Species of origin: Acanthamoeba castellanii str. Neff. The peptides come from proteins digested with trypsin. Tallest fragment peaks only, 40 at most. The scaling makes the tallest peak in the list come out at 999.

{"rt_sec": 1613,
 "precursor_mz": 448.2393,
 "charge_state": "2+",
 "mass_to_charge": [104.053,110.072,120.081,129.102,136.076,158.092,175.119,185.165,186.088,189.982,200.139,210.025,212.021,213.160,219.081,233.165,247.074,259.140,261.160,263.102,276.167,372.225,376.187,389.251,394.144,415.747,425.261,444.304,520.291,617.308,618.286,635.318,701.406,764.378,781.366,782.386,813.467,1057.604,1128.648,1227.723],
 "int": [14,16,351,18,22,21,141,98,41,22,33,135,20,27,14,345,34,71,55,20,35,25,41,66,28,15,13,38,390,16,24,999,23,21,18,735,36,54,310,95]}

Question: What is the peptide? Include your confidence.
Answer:
  IFDMITR, probability 0.99

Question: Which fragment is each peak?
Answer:
mz,ion
635.32,y5
782.39,y6
520.29,y4
120.08,imm(F)
233.17,a2
175.12,y1
259.14,y2-NH3
389.25,y3
261.16,b2
376.19,b3
276.17,y2
247.07,internal DM
394.14,internal FDM
372.23,y3-NH3
618.29,y5-NH3
764.38,y6-H2O
158.09,y1-NH3
263.10,internal FD
617.31,y5-H2O
104.05,imm(M)
219.08,internal DM-CO

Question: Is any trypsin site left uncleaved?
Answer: None present.

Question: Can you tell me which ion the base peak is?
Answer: The peak at m/z 635.318 is the ion y5, which here means the last 5 residues (DMITR), charge 1+.

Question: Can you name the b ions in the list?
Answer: b2 and b3.